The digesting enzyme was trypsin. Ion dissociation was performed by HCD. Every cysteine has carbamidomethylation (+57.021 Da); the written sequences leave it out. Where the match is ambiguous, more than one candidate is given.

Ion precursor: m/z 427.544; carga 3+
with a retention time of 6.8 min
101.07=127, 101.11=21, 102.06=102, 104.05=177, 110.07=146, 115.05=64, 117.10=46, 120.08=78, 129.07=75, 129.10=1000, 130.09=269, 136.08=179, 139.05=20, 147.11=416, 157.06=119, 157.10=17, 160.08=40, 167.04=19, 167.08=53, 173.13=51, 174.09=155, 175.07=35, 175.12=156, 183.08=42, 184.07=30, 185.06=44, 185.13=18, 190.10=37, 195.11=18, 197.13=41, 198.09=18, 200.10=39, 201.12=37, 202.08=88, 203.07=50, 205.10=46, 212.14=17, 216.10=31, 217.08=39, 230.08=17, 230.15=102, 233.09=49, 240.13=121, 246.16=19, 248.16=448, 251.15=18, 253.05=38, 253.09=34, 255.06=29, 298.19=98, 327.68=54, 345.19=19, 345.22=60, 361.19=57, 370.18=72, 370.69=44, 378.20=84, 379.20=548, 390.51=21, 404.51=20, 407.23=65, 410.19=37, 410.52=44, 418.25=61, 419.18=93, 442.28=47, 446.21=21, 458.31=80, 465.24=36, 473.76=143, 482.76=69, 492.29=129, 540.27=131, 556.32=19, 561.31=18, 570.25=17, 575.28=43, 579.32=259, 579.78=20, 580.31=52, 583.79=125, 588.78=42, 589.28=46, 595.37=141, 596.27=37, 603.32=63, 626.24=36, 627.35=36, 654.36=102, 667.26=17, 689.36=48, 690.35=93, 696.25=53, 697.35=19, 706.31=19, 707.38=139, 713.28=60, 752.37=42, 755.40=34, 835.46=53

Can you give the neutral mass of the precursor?
1279.610 Da, i.e. (m/z − 1.00728) × 3.

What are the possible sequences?
* NSDEKQSLMTK 0.99

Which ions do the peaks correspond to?
129.10: y1-H2O, 379.20: y3, 248.16: y2, 147.11: y1, 130.09: y1-NH3, 579.32: y5, 104.05: imm. M, 174.09: a2, 473.76: y8-H2O^2+, 707.38: y6, 540.27: y9^2+, 492.29: y4, 101.07: imm. Q, 583.79: y10^2+, 230.15: y2-H2O, 102.06: imm. E, 690.35: y6-NH3, 202.08: b2, 482.76: y8^2+, 361.19: y3-H2O, 173.13: int SL-CO, 203.07: int SD, 233.09: int MT, 689.36: y6-H2O, 205.10: int MT-CO, 185.06: b2-NH3, 575.28: y10-NH3^2+, 201.12: int SL, 190.10: y3^2+, 175.07: int SD-CO, 216.10: int QS, 184.07: b2-H2O, 101.11: imm. K, 345.19: y6-H2O^2+, 561.31: y5-H2O, 198.09: int QS-H2O

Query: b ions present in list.
b2.